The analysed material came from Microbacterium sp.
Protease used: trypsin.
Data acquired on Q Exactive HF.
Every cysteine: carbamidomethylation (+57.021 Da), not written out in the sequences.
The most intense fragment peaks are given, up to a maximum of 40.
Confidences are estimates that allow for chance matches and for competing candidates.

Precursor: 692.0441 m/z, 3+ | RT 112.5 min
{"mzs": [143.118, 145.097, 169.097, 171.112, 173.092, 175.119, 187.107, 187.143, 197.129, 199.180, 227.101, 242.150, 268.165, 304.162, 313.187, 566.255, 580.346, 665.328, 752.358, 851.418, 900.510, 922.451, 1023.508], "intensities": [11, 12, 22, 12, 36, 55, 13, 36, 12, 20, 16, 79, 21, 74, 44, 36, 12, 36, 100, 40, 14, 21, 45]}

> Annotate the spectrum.
143.118 = int GL-CO, 145.097 = int TA-CO, 169.097 = int AP, 171.112 = int GL, 173.092 = int TA, 175.119 = y1, 187.107 = int VS, 242.150 = b3, 268.165 = int PAV, 304.162 = y2, 313.187 = b4, 566.255 = y4, 580.346 = b7, 665.328 = y5, 752.358 = y6, 851.418 = y7, 1023.508 = y9

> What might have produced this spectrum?
AGLAPAVIGSTITAVSVFDER (0.99)

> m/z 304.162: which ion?
The peak at m/z 304.162 is the ion y2, which here means the last 2 residues (ER), charge 1+.

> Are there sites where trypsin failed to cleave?
No, none.

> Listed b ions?
b3, b4 and b7.

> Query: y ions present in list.
y1, y2, y4, y5, y6, y7 and y9.